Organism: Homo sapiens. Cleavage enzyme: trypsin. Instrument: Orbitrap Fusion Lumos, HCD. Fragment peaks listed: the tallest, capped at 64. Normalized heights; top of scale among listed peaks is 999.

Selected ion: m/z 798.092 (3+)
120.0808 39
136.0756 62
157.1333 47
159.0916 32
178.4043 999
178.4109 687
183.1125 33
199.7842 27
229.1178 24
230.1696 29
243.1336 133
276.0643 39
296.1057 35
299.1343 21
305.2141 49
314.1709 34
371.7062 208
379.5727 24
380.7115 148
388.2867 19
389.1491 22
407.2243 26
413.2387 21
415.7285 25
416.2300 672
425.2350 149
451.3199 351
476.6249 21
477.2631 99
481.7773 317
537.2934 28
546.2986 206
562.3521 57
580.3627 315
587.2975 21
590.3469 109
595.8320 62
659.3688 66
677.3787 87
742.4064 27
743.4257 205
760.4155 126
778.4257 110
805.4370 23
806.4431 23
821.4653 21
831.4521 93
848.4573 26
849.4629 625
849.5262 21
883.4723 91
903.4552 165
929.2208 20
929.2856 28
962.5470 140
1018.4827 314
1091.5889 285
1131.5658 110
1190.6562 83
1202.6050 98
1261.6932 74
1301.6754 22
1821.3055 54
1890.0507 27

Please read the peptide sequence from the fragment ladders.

The precursor at m/z 798.092, charge 3+, has a neutral mass of 2391.254 Da.

The y ladder begins at 19.018 (water plus a proton) and is read from the C-terminus:
y1 451.3199: +432.3021 = K(+304.21)
y2 580.3627: +129.0428 = E
y3 743.4257: +163.0630 = Y
y4 903.4552: +160.0295 = C(+57.02)
y5 1018.4827: +115.0275 = D
y6 1131.5658: +113.0831 = L/I
y7 1202.6050: +71.0392 = A
y8 1301.6754: +99.0704 = V
From the final y ion to the whole peptide (MH+): 1090.59 = an unread stretch

Start at 1.007 (a proton) and follow the b series from the N-terminus:
b2 477.2631: +476.2558 = possibly D + G, after taking off the terminal +304.21 (order not shown)
b3 590.3469: +113.0838 = L/I
b4 677.3787: +87.0318 = S
b5 778.4257: +101.0470 = T
b6 849.4629: +71.0372 = A
b7 962.5470: +113.0841 = L/I
b8 1091.5889: +129.0419 = E
b9 1190.6562: +99.0673 = V
b10 1261.6932: +71.0370 = A

That gives [476.2558 Da]LSTALEVALDC[Carbamidomethyl]YEK[TMTpro]; these steps do not settle the rest. Mass does not tell L from I, so L stands for either.

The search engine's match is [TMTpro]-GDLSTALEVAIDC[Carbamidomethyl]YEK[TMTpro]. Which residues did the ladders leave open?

Gap 476.2558 -> [TMTpro]-GD (476.256)
Its calculated mass is 2391.249 Da, and the precursor gives 2391.254.

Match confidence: 99%
Peak annotations: {"136.0756": "Imm-Y", "229.1178": "internal DL", "243.1336": "internal LE", "276.0643": "internal DC[Carbamidomethyl]", "305.2141": "cleaved tag", "314.1709": "internal ALE", "389.1491": "internal IDC[Carbamidomethyl]", "413.2387": "internal ALEV", "451.3199": "y1", "477.2631": "b2", "562.3521": "a3", "580.3627": "y2", "590.3469": "b3", "659.3688": "b4-H2O", "677.3787": "b4", "743.4257": "y3", "760.4155": "b5-H2O", "778.4257": "b5", "821.4653": "a6", "831.4521": "b6-H2O", "849.4629": "b6", "903.4552": "y4", "962.5470": "b7", "1018.4827": "y5", "1091.5889": "b8", "1131.5658": "y6", "1190.6562": "b9", "1202.6050": "y7", "1261.6932": "b10", "1301.6754": "y8"}